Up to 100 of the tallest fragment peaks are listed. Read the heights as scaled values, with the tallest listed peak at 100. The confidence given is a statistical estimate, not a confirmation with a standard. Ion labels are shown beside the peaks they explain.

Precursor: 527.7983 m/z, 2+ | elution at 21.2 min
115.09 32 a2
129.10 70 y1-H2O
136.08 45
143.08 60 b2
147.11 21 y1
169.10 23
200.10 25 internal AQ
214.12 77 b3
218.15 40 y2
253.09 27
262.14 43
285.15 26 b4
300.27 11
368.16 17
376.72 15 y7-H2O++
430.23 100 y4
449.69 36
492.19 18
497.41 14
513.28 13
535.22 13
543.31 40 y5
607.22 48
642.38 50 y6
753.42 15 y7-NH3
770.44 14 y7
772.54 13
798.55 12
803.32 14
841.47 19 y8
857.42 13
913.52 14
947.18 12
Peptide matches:
1) AAAAQVLPDAK [very strong]
PTMs: none | Calculated mass: 1053.5819 Da | Mass error: +0.2 ppm | Share of listed intensity explained: 61%

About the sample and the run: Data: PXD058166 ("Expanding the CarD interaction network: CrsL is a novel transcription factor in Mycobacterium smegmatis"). Taxon: Mycolicibacterium smegmatis. Experimental condition: material: cells; genotype: wild type (untagged); time: stationary phase (24 h); medium: Middlebrook 7H9 with 0.2% glycerol and 0.05% Tween 80; extract: anti-FLAG immunoprecipitation eluate. Enzyme used for proteolysis: trypsin. The instrument in this experiment was Orbitrap Fusion Lumos; ions were fragmented by HCD.